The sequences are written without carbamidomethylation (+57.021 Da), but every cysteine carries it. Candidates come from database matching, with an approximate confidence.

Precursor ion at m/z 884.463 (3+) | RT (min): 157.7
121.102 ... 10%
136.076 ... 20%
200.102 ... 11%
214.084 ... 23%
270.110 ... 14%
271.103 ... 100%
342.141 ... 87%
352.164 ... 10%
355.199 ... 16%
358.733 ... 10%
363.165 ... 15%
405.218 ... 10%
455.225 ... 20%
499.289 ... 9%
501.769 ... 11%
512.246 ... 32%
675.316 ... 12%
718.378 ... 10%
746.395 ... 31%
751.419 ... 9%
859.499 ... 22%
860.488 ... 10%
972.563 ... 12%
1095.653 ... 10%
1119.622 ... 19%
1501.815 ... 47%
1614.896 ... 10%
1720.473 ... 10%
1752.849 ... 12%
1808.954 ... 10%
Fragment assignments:
  746.395 y6
  859.499 y7
  972.563 y8
  1119.622 y9
  1501.815 y13
  751.419 y13++
  1614.896 y14
  214.084 b2
  271.103 b3
  342.141 b4
  455.225 b5
  512.246 b6
  675.316 b7
  499.289 y4-NH3
  200.102 int(AQ)
  270.110 int(PGD)
  363.165 int(YAQ)
  136.076 Imm-Y
Sequence: (fo)-GQGALGYAQYLPGDIFLLTEQQLK (confidence 0.90)
PTMs: formylation on the N-terminus; Chemical formula: C122H187N29O37; Explained intensity: 79%; Backbone bonds with an ion: 12 of 23; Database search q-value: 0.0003; Species: Saccharomyces cerevisiae; Residues whose order the peaks leave open: G1-Q2, A8-Y10, P12-I15, T19-K24

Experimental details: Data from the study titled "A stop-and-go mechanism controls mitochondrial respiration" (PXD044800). The sample was obtained from Saccharomyces cerevisiae. Sample conditions: material: mitochondria. The digestion used trypsin. Instrument for these spectra: Orbitrap Exploris 480.